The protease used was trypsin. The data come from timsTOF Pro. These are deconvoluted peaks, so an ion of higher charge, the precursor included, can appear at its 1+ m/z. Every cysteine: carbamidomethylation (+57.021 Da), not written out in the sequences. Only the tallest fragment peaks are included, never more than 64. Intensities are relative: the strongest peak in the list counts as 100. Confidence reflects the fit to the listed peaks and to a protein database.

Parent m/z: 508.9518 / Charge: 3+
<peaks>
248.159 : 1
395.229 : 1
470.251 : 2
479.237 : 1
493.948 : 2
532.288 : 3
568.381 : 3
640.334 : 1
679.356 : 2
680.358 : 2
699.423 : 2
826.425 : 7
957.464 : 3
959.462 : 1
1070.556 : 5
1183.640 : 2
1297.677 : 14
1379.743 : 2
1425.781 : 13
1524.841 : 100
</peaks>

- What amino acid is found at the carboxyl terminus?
  Lysine (K).

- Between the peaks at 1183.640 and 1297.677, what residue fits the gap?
  Measured gap 114.037 versus residue mass 114.043: a match to asparagine (N).

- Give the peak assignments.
  248.159 -> y2; 395.229 -> y3; 532.288 -> y4; 679.356 -> y5; 826.425 -> y6; 957.464 -> y7; 479.237 -> y7++; 1070.556 -> y8; 1183.640 -> y9; 1297.677 -> y10; 1425.781 -> y11; 568.381 -> b5; 699.423 -> b6; 640.334 -> y10-H2O++; 1524.841 -> prec

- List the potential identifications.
    VKNILMFFHFTK, confident, 99%